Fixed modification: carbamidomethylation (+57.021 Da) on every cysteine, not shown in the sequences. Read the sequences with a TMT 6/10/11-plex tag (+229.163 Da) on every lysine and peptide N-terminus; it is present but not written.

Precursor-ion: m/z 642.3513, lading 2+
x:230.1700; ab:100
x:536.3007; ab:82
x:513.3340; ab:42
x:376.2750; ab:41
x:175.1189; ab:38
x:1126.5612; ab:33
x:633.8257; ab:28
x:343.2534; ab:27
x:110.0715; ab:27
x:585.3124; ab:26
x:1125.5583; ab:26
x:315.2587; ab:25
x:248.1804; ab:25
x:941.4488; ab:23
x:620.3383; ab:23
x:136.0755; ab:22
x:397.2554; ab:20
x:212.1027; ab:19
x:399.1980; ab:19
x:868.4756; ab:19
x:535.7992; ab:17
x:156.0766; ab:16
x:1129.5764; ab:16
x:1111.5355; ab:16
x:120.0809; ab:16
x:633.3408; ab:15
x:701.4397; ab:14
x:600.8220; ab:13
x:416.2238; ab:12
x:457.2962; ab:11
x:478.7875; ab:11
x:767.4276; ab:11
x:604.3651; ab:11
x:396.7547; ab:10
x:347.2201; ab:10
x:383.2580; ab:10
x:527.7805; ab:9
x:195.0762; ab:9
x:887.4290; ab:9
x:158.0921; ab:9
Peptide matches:
- INFYTPSGR | 99%
Calculated monoisotopic mass: 1282.6873 Da | Mass error: +0.6 ppm | Bond coverage: 6 of 8 | Order not shown by the fragments: P6-G8
Ions assigned: 120.0809 -> F immonium, 136.0755 -> Y immonium, 158.0921 -> y1-NH3, 175.1189 -> y1, 230.1700 -> cleaved tag, 315.2587 -> a1, 343.2534 -> b1, 399.1980 -> y4-NH3, 416.2238 -> y4, 457.2962 -> b2, 604.3651 -> b3, 633.3408 -> p-H2O(2+), 767.4276 -> b4, 868.4756 -> b5, 941.4488 -> y8

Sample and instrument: The sample under study is from Oceanidesulfovibrio marinus. Recorded for this sample: run type: fraction series; strain: CS1; material: cells. Digestion enzyme: trypsin. The instrument was Q Exactive Plus, and the fragmentation method was HCD.